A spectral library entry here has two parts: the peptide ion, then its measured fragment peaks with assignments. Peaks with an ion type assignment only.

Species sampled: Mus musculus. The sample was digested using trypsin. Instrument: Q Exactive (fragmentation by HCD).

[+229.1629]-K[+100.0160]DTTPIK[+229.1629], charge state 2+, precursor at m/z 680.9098
230.170	100	cleaved tag
359.249	4	y1-NH3
376.276	79	y1
430.288	6	a1
436.728	14	b5^2+
458.281	22	b1
489.359	4	y2
573.308	47	b2
586.413	75	y3
656.345	4	b3-H2O
671.902	5	prec-H2O^2+
672.405	7	prec-H2O^2+ 13C
674.352	9	b3
687.459	9	y4
747.408	8	a4
757.393	9	b4-H2O
775.403	18	b4
788.508	23	y5
872.450	7	b5
885.525	4	y6-H2O
903.535	6	y6
957.547	5	a6
985.542	9	b6
Reliability: 0.90

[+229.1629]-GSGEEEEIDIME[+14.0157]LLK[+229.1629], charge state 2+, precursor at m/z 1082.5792
102.055	6	Imm-E
201.124	3	ID-CO internal
229.119	8	ID internal
230.170	100	cleaved tag
259.197	5	a1
275.106	2	ME[+14.0157] internal
287.192	13	b1
346.229	9	a2
358.161	2	EID internal
359.250	5	y1-NH3
374.224	12	b2
376.276	93	y1
388.190	6	IME[+14.0157] internal
403.252	2	a3
431.246	9	b3
489.361	34	y2
532.294	15	a4
560.288	26	b4
602.445	18	y3
661.335	8	a5
689.330	18	b5
745.502	20	y4
790.379	6	a6
818.373	20	b6
876.542	10	y5
919.418	8	a7
947.414	27	b7
989.627	12	y6
1032.506	2	a8
1060.499	5	b8
1061.500	5	b8 13C
1104.654	7	y7
1157.516	3	b9-H2O
1175.526	33	b9
1217.744	2	y8
1288.605	7	b10
1419.654	5	b11
1420.653	6	b11 13C
1562.707	5	b12
Reliability: 0.90

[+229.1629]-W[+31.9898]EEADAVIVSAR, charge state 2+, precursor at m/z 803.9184
102.055	5	Imm-E
112.087	13	Imm-R-NH3
157.109	6	y1-H2O
158.092	30	y1-NH3
159.077	7	SA internal
171.113	4	AV internal
175.119	79	y1
185.165	5	VI-CO internal
187.071	5	AD internal
187.108	6	VS internal
213.160	7	VI internal
229.130	8	y2-NH3
230.170	96	cleaved tag
246.156	14	y2
258.109	6	ADA internal
284.197	7	AVI internal
286.139	3	DAV internal
316.162	16	y3-NH3
333.188	13	y3
357.177	3	ADAV internal
415.231	7	y4-NH3
420.245	22	a1
432.258	13	y4
448.239	39	b1
545.342	7	y5
549.287	23	a2
577.283	24	b2
644.410	3	y6
678.328	11	a3
697.434	5	y7-H2O
706.324	29	b3
715.446	100	y7
777.362	12	b4
794.912	6	prec-H2O^2+
830.476	9	y8
874.382	4	b5-H2O
892.388	88	b5
901.511	19	y9
963.426	77	b6
1012.539	4	y10-H2O
1030.554	15	y10
1034.497	6	a7
1062.495	49	b7
1159.594	9	y11
1175.579	16	b8
1274.647	2	b9
Reliability: 0.90

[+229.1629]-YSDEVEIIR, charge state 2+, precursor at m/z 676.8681
102.056	10	Imm-E
112.087	5	Imm-R-NH3
136.076	17	Imm-Y
157.108	4	y1-H2O
158.093	12	y1-NH3
175.119	78	y1
199.181	6	II-CO internal
201.124	4	EV-CO internal
203.067	1	SD internal
215.139	4	EI-CO internal
227.176	4	II internal
229.119	7	EV internal
230.170	100	cleaved tag
243.134	5	EI internal
245.077	2	DE internal
271.177	14	y2-NH3
288.203	13	y2
332.109	4	SDE internal
342.203	2	VEI internal
344.145	2	DEV internal
358.161	4	EVE internal
365.239	11	a1
384.260	6	y3-NH3
393.234	19	b1
401.287	26	y3
431.177	2	SDEV internal
452.271	1	a2
473.187	2	DEVE internal
480.265	7	b2
530.330	1	y4
577.282	2	b3-H2O
595.293	47	b3
629.399	17	y5
696.342	6	a4
724.335	42	b4
740.430	6	y6-H2O
758.441	25	y6
795.411	4	a5
823.403	24	b5
873.467	2	y7
924.453	8	a6
942.491	1	y8-H2O
952.446	56	b6
960.498	12	y8
1037.537	4	a7
1065.531	9	b7
Reliability: 0.99